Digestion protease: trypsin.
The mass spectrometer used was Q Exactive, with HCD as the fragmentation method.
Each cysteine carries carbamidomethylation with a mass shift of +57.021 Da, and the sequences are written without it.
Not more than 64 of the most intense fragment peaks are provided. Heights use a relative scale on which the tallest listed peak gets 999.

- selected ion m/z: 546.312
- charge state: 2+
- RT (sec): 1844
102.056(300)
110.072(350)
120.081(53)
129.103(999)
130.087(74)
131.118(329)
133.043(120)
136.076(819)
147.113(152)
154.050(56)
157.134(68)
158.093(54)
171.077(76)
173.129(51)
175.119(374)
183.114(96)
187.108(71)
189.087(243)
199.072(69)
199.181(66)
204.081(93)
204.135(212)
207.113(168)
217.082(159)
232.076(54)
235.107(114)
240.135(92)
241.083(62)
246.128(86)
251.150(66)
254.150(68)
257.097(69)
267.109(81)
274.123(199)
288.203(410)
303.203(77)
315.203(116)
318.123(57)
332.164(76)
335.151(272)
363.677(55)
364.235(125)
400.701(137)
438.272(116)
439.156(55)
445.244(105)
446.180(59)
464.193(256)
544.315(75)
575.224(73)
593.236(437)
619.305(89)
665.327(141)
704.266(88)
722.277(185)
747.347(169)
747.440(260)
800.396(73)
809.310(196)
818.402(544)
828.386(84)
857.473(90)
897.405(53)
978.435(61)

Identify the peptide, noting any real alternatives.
{"SEKPYALVGK": "99%"}

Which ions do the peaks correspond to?
102.056 imm(E); 129.103 y1-H2O; 130.087 y1-NH3; 136.076 imm(Y); 147.113 y1; 187.108 y2-NH3; 189.087 a2; 199.072 b2-H2O; 204.135 y2; 217.082 b2; 303.203 y3; 438.272 y8++; 445.244 internal PYAL; 544.315 internal PYALV; 747.440 y7

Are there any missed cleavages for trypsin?
None present.

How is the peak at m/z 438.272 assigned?
That's y8++ at m/z 438.272, in other words the last 8 residues (KPYALVGK), charge 2+.